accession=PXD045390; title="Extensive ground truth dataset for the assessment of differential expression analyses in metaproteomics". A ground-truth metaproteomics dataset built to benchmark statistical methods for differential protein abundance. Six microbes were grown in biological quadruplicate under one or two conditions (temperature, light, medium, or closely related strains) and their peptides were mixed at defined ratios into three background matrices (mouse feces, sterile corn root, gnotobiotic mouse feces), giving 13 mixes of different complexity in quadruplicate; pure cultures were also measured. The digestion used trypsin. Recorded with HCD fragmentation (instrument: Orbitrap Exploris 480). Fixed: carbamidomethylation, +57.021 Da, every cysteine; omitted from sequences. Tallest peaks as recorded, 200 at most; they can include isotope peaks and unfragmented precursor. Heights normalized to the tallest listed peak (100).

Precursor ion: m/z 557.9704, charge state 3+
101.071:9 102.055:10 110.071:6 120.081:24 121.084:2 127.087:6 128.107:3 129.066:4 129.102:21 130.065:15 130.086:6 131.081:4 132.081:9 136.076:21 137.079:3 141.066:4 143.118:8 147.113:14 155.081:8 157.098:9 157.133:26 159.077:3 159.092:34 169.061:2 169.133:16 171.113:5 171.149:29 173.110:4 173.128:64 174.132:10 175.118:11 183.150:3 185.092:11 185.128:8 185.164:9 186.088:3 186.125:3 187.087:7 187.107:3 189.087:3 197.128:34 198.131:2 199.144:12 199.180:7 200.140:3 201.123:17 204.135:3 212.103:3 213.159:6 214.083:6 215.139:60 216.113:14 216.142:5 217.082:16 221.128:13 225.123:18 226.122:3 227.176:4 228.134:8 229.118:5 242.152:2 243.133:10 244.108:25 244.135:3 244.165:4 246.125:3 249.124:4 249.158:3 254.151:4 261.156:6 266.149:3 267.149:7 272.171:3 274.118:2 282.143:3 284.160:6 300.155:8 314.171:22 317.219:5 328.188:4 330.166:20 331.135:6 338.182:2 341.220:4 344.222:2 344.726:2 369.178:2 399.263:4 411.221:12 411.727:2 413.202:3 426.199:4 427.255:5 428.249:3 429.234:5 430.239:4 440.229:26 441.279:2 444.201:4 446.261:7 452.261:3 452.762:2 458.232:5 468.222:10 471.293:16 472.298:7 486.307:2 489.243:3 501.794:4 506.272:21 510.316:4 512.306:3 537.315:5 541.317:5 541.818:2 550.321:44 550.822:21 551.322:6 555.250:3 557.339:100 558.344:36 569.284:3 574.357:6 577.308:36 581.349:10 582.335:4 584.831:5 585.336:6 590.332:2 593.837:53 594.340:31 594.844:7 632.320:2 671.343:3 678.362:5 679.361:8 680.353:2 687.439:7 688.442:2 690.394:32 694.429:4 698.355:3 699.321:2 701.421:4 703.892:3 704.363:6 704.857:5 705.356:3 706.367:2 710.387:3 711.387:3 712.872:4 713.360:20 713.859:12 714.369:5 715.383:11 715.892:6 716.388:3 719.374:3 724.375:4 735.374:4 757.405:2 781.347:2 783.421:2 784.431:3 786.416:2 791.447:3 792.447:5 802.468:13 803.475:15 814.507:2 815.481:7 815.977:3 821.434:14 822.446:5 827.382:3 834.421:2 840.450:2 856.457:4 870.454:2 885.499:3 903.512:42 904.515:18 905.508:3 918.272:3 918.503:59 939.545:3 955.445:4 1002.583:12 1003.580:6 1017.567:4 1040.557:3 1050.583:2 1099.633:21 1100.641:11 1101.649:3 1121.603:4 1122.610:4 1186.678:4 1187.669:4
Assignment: ELGWSPVTDLKEGLK (near certain, 99%)
Molecular formula: C76H122N18O24
Theoretical neutral mass: 1670.8879 Da
Error: +0.9 ppm
Bonds covered: 12 of 14
Neutral mass: 1670.889 Da
Fragment assignments:
ion	m/z
y1	147.113
y3	317.219
y4	446.261
y5	574.357
y6	687.439
y6^2	344.222
y7	802.468
y8	903.512
y8^2	452.261
y9	1002.583
y9^2	501.794
y10	1099.633
y10^2	550.321
y11^2	593.837
y13^2	715.383
b2	243.133
b3	300.155
y1-H2O	129.102
y1-NH3	130.086
y4-H2O	428.249
y4-NH3	429.234
y8-H2O	885.499
y10-H2O^2	541.317
y11-H2O^2	584.831
y12-NH3^2	678.362
b2-H2O	225.123
b3-H2O	282.143
b4-H2O	468.222
b5-H2O	555.250
a1	102.055
a2	215.139
int(SPV-H2O)	266.149
int(SPV)	284.160
int(TDL)	330.166
int(PVTD)	413.202
imm W	159.092
a2 13C	216.142
b2 13C	244.135
y8^2 13C	452.762
y10-H2O^2 13C	541.818
y10^2 13C	550.822
y10^2 13C2	551.322
y11-H2O^2 13C	585.336
y11^2 13C	594.340
y11^2 13C2	594.844
y6 13C	688.442
y13^2 13C	715.892
y13^2 13C2	716.388
y8 13C	904.515
y9 13C	1003.580
y10 13C	1100.641
y10 13C2	1101.649